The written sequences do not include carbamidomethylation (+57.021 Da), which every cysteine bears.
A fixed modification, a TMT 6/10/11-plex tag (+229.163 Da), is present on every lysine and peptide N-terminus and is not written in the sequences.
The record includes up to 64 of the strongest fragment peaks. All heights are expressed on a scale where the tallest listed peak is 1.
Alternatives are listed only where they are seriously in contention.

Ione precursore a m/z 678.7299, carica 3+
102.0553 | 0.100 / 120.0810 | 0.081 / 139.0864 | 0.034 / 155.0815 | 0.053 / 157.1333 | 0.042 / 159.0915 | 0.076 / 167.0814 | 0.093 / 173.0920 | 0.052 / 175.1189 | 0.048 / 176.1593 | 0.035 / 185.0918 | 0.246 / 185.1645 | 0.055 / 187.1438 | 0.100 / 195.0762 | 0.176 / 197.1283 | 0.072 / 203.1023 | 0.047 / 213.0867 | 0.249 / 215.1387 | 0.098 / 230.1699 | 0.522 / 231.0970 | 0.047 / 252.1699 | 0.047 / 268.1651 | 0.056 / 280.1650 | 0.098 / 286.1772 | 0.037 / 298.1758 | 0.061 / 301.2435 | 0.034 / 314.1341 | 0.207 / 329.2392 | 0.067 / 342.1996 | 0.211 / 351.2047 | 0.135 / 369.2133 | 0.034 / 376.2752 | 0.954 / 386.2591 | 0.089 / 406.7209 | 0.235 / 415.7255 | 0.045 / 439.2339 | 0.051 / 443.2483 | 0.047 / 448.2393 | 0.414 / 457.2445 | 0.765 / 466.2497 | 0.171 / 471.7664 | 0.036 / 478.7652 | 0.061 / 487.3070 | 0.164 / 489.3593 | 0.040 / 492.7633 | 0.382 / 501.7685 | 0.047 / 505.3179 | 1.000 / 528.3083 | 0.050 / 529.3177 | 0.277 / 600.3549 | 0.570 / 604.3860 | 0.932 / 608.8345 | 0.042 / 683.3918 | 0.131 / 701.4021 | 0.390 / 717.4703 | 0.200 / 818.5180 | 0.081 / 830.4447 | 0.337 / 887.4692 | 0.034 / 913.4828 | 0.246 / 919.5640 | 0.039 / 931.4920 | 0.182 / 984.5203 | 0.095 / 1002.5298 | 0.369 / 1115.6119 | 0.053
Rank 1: VGE[Methyl]ATETALTTLVEK
Est. probability: 0.90
Modifications: methylation on E3; Calculated monoisotopic mass: 2033.1662 Da; Precursor error: +0.8 ppm; Bonds covered: 14 of 14; Protein: Sarcoplasmic/endoplasmic reticulum calcium ATPase 1 (Atp2a1, Q8R429); Residues: 437-451; Measured neutral mass: 2033.168 Da
Fragment ions: 376.2752 (y1+); 505.3179 (y2+); 604.3860 (y3+); 717.4703 (y4+); 818.5180 (y5+); 919.5640 (y6+); 329.2392 (b1+); 386.2591 (b2+); 529.3177 (b3+); 600.3549 (b4+); 701.4021 (b5+); 830.4447 (b6+); 931.4920 (b7+); 1002.5298 (b8+); 1115.6119 (b9+); 487.3070 (y2-H2O+); 683.3918 (b5-H2O+); 913.4828 (b7-H2O+); 984.5203 (b8-H2O+); 301.2435 (a1+); 155.0815 (AT-H2O internal); 173.0920 (AT internal); 185.0918 (TT-H2O internal); 187.1438 (LT-CO internal); 197.1283 (LT-H2O internal); 203.1023 (TT internal); 213.0867 (TE-H2O internal); 215.1387 (LT internal); 231.0970 (TE internal); 268.1651 (TAL-H2O internal); 286.1772 (TAL internal); 342.1996 (LVE internal); 443.2483 (TLVE internal); 102.0553 (imm(E)); 230.1699 (whole tag)

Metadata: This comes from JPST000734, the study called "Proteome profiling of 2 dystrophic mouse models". Sample from Mus musculus. Muscle cryosections lysed in SDS, filter-aided digestion with trypsin, TMT10plex labelling, IPG-IEF pH 3.7-4.9 peptide fractionation; nanoLC C18 with DMSO/formic acid gradient, Q Exactive data-dependent top-5 HCD. Recorded for this sample: strain: C57BL/6 background; material: tibialis anterior muscle; health: mixed: healthy and Duchenne muscular dystrophy models; multiplexed genotypes: wild type, mdx, mdx52 (3 mice each); fraction: IEF fraction 57. The proteins were cleaved with trypsin. Instrument: Q Exactive; fragmentation: HCD.